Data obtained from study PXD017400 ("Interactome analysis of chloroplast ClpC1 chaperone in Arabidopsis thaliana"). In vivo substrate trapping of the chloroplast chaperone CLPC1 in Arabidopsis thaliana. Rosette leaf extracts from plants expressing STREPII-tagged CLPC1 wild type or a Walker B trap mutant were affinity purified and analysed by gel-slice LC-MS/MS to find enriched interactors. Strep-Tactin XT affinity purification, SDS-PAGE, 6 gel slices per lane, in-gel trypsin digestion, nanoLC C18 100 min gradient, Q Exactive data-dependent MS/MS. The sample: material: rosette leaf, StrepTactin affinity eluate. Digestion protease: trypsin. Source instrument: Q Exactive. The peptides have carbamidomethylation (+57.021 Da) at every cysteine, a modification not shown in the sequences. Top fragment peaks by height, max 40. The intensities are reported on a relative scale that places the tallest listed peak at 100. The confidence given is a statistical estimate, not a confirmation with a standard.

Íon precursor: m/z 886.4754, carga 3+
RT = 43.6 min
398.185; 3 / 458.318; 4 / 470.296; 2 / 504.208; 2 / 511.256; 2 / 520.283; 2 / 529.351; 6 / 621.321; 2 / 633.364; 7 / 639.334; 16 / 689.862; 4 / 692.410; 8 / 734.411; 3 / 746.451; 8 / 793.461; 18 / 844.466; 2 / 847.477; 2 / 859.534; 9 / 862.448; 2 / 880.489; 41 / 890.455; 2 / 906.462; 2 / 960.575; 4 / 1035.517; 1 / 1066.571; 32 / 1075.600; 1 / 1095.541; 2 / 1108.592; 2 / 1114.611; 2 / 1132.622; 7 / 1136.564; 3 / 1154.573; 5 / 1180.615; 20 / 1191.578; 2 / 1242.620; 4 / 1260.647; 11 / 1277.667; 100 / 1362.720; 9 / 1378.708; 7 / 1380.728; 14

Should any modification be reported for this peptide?
Yes, specifically deamidation on N9.

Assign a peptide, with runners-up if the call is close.
IIYKDLITN[Deamidated]GFTPNWSTYAALVR, 98%

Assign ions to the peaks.
y4 458.318, y5 529.351, y6 692.410, y7 793.461, y8 880.489, y9 1066.571, y10 1180.615, y11 1277.667, y11^2 639.334, y12 1378.708, y12^2 689.862, b5 633.364, b6 746.451, b7 859.534, b8 960.575, b9 1075.600, b10 1132.622, b12 1380.728, y11-NH3 1260.647, b10-H2O 1114.611, b12-H2O 1362.720, int. PNW 398.185, int. KDLI 470.296